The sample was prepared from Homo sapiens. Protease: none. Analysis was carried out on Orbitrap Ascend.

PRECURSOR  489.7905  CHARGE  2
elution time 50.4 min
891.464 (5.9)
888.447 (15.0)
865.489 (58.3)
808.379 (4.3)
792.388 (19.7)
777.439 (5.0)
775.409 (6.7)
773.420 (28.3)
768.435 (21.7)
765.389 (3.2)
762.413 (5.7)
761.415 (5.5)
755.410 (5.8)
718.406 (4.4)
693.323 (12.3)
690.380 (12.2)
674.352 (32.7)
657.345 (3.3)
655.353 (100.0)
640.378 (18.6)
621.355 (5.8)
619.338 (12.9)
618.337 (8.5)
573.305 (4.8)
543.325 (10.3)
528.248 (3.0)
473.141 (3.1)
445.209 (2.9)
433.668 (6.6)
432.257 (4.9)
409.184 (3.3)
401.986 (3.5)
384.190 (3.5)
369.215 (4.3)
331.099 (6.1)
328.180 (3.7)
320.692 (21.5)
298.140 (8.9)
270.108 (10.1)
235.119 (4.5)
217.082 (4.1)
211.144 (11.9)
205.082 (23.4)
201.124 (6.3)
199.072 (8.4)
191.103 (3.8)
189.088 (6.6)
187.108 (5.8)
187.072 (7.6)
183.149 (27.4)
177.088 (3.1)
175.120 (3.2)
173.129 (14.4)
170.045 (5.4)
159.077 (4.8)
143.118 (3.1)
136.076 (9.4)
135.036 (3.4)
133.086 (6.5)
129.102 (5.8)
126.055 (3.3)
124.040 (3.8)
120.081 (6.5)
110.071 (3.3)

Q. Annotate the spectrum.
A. 110.071 -> imm H, 183.149 -> a(2), 211.144 -> b(2), 328.180 -> y(6) 2+, 655.353 -> y(6), 768.435 -> y(7), 865.489 -> y(8)

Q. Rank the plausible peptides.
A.
1) LPLQTSHAL-(amid) (confidence 0.85)
2) IPLPRPQSA (confidence 0.10)
More than one sequence is compatible with the scan.

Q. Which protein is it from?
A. Eomesodermin homolog (EOMES, O95936), residues 553 to 561.